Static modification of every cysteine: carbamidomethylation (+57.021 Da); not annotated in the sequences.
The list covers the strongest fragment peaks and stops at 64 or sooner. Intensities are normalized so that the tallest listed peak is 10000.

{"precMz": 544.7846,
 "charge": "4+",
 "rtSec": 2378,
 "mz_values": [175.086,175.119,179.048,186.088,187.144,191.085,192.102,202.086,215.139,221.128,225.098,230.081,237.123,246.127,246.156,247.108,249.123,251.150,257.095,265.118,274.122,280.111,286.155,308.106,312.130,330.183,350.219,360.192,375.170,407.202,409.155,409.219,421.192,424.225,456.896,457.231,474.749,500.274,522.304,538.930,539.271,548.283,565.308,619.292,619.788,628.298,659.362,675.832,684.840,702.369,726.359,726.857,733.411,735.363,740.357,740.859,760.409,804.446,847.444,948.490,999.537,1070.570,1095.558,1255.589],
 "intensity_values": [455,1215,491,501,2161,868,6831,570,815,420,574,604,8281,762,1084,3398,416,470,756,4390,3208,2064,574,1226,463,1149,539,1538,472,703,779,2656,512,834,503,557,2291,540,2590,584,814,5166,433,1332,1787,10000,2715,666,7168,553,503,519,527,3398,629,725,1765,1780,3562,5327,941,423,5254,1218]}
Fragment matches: y1 at 175.119; y4 at 565.308; y5 at 702.369; y8 at 999.537; y8 2+ at 500.274; y9 at 1070.570; y4-NH3 at 548.283; a2 at 191.085
Candidates:
  SMVLHPVNPMAPTVHLNYR	uncertain

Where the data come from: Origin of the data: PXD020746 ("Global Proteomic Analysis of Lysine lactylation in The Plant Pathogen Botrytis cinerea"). Experimental condition: organism: Botrytis cinerea; strain: B05.10; material: mycelium; genotype: wild type; medium: YEPD; extract: anti-lactyllysine enriched tryptic peptides. The protease here was trypsin. Mass spectrometer: Q Exactive HF. Fragmentation method: HCD.